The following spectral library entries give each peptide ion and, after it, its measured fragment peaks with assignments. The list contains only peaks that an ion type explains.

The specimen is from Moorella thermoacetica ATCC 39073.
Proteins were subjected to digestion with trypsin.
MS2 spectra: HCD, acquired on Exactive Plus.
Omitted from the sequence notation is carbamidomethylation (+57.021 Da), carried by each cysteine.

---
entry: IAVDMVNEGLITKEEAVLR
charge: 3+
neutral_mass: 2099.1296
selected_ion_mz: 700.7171
peak_mz: [157.133, 171.112, 175.119, 185.128, 185.164, 187.107, 197.128, 203.121, 213.159, 214.118, 215.102, 215.138, 219.079, 231.116, 244.091, 247.074, 284.197, 286.139, 288.202, 301.115, 346.142, 387.270, 399.224, 414.197, 458.308, 529.814, 587.350, 614.866, 670.377, 679.388, 716.393, 727.894, 736.411, 748.401, 785.941, 844.491, 851.462, 900.471, 908.975, 945.535, 949.510, 958.511, 985.506, 994.027, 1058.620, 1171.709, 1228.724, 1357.766, 1471.808]
abundance: [74, 14, 35, 100, 15, 6, 8, 6, 7, 6, 12, 7, 10, 5, 13, 19, 8, 20, 8, 15, 22, 5, 7, 11, 14, 5, 16, 17, 5, 10, 28, 6, 42, 10, 41, 23, 37, 8, 56, 63, 6, 44, 6, 21, 40, 8, 39, 18, 31]
label: ["a2", "int(AV)", "y1", "b2", "int(VL-CO)", "int(VD-CO)", "int(IT-H2O)", "int(MV-CO)", "int(VL)", "int(VN)", "int(VD)", "int(IT)", "int(DM-CO)", "int(MV)", "int(NE)", "int(DM)", "b3", "int(AVD)", "y2", "int(NEG)", "int(VDM)", "y3", "b4", "int(NEGL)", "y4", "y9 2+", "y5", "y11 2+", "y12-H2O 2+", "y12 2+", "y6", "y13-NH3 2+", "y13 2+", "b14-H2O 2+", "y14 2+", "y7", "y15 2+", "y16-NH3 2+", "y16 2+", "y8", "y17-H2O 2+", "y17 2+", "y18-NH3 2+", "y18 2+", "y9", "y10", "y11", "y12", "y13"]
Estimated confidence: 0.99